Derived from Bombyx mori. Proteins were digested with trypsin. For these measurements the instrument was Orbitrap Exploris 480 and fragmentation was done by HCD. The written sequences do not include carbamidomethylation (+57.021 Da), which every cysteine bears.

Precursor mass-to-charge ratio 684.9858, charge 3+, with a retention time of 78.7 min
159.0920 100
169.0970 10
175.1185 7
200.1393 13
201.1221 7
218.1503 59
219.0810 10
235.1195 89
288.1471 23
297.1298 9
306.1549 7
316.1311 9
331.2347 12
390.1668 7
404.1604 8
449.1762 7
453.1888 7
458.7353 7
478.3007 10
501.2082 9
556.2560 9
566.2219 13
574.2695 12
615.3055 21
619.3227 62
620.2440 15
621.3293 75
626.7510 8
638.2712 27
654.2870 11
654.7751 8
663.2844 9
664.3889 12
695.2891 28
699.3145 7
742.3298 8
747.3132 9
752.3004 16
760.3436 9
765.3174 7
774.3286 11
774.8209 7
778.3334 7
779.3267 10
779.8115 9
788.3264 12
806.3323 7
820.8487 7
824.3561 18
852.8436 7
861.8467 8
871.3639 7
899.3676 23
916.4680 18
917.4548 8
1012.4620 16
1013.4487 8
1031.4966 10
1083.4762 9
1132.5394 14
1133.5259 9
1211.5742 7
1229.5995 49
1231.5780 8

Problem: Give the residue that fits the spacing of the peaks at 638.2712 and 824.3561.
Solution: Between the peaks lies a gap of 186.0849, matching tryptophan (W), for which the residue mass is 186.0793.

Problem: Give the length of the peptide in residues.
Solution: Residue count: 17.

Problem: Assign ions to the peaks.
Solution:
ion	m/z
imm. W	159.0920
internal PA	169.0970
y(2)-H2O+	200.1393
y(2)-NH3+	201.1221
y(2)+	218.1503
internal AM[Oxidation]	219.0810
b(2)+	235.1195
b(3)-H2O+	288.1471
b(3)+	306.1549
internal PAM[Oxidation]	316.1311
y(3)+	331.2347
b(7)-NH3++	404.1604
b(4)+	453.1888
y(7)++	458.7353
y(4)+	478.3007
internal PTDHD	566.2219
y(10)++	615.3055
b(6)+	638.2712
y(5)+	664.3889
b(12)++	695.2891
internal PTDHDW	752.3004
b(13)-H2O++	779.3267
b(13)-NH3++	779.8115
b(13)++	788.3264
b(7)-H2O+	806.3323
b(7)+	824.3561
b(14)-H2O++	852.8436
b(14)++	861.8467
y(7)+	916.4680
y(8)+	1031.4966
y(9)+	1132.5394
y(10)-H2O+	1211.5742
y(10)+	1229.5995

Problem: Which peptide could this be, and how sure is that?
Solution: HPAM[Oxidation]ANWPTDHDWFIAK [almost certain]